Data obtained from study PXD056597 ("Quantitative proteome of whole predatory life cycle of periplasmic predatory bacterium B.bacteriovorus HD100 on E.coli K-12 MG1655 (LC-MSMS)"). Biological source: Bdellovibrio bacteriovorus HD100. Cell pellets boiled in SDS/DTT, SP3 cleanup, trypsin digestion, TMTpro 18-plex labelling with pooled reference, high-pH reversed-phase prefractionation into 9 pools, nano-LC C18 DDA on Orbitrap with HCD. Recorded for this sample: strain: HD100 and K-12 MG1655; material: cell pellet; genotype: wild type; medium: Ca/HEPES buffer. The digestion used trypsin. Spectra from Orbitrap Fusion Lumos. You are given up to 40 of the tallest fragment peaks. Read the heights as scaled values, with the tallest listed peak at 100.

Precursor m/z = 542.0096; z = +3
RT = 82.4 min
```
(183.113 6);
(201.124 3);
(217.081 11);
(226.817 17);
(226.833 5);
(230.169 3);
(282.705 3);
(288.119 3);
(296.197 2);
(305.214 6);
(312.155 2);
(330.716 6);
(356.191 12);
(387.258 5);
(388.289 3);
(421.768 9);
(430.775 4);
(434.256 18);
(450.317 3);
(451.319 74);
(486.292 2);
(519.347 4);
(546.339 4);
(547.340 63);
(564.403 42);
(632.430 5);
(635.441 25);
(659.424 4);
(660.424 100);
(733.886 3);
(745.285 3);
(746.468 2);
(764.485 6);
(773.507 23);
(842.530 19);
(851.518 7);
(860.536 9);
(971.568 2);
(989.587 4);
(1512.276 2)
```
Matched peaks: 451.319 -> y1, 564.403 -> y2, 282.705 -> y2^2, 635.441 -> y3, 764.485 -> y4, 851.518 -> y5, 434.256 -> b1, 547.340 -> b2, 660.424 -> b3, 773.507 -> b4, 860.536 -> b5, 989.587 -> b6, 746.468 -> y4-H2O, 842.530 -> b5-H2O, 971.568 -> b6-H2O, 519.347 -> a2, 632.430 -> a3, 183.113 -> internal-LS-H2O, 201.124 -> internal-LS, 217.081 -> internal-SE, 288.119 -> internal-SEA, 305.214 -> whole tag
Peptide call: [TMTpro]-ELILSEALK[TMTpro] [0.99]
Modifications: a TMTpro tag on the N-terminus and a TMTpro tag on K9 | Theoretical neutral mass: 1623.0104 Da | Mass error: -2.1 ppm | Matched intensity: 83% | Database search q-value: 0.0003 | From protein: tRNA pseudouridine synthase B (truB, Q6MMS4) | Stretches of unproven order: none